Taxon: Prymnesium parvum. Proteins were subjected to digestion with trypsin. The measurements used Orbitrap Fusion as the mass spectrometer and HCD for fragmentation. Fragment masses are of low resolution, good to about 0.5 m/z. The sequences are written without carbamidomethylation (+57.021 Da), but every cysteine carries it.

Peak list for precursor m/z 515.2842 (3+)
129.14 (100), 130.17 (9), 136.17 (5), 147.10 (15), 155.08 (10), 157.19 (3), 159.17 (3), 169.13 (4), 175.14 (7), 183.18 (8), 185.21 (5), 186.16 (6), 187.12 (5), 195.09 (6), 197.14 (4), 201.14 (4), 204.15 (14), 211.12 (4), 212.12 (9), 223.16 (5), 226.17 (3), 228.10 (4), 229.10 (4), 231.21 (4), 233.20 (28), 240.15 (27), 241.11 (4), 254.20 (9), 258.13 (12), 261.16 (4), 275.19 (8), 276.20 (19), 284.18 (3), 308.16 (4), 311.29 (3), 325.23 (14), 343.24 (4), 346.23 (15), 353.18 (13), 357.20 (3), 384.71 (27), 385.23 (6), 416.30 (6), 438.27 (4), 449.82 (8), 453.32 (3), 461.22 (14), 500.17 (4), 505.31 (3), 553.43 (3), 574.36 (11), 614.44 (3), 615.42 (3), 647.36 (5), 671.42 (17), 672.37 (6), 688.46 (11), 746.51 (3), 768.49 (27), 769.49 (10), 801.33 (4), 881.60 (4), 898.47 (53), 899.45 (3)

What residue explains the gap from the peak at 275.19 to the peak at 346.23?
The difference is 71.04, which corresponds to alanine (A), residue mass 71.04.

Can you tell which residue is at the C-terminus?
It is lysine (K).

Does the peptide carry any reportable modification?
Nope.

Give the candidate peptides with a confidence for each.
EQIFKPLNLDAAGK (99%)

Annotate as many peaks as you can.
147.10 = y1 | 204.15 = y2 | 275.19 = y3 | 346.23 = y4 | 461.22 = y5 | 574.36 = y6 | 688.46 = y7 | 898.47 = y9 | 449.82 = y9^2+ | 258.13 = b2 | 129.14 = y1-18 | 240.15 = b2-18 | 353.18 = b3-18 | 343.24 = a3 | 899.45 = y9 isotope

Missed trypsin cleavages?
No missed cleavages.

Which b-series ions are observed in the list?
b2.